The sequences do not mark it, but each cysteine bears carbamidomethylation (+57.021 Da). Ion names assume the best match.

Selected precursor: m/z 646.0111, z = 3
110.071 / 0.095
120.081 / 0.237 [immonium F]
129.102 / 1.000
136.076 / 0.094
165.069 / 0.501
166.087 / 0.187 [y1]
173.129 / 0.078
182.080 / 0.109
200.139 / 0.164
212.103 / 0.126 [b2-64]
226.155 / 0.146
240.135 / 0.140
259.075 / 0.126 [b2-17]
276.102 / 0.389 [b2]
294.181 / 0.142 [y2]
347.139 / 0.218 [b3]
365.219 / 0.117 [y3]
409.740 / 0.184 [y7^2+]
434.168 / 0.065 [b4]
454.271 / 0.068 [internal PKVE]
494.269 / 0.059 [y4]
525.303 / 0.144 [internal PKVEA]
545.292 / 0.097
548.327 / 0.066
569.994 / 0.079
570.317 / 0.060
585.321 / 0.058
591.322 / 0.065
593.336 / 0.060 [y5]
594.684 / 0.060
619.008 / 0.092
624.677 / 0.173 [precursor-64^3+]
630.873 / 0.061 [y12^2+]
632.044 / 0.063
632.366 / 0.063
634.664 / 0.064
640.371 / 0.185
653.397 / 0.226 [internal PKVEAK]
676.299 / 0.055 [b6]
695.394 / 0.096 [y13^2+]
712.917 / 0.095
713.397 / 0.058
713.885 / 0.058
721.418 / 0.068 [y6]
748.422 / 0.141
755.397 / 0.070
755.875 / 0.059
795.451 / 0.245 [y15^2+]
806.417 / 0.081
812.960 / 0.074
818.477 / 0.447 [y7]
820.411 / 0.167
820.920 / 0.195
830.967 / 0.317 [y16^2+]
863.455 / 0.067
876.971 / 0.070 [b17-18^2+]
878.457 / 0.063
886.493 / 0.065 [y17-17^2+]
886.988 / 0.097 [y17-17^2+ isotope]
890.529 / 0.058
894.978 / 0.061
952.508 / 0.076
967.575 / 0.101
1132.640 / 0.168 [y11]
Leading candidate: M(+15.99)QASIEKGGSLPKVEAKF
Reliability: 99%
Molecular formula: C85H142N22O27S
Mass error: -1.1 ppm
Share of listed intensity explained: 47%
Precursor neutral mass: 1935.011 Da

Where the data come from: Sample: Homo sapiens. Fragmentation by HCD.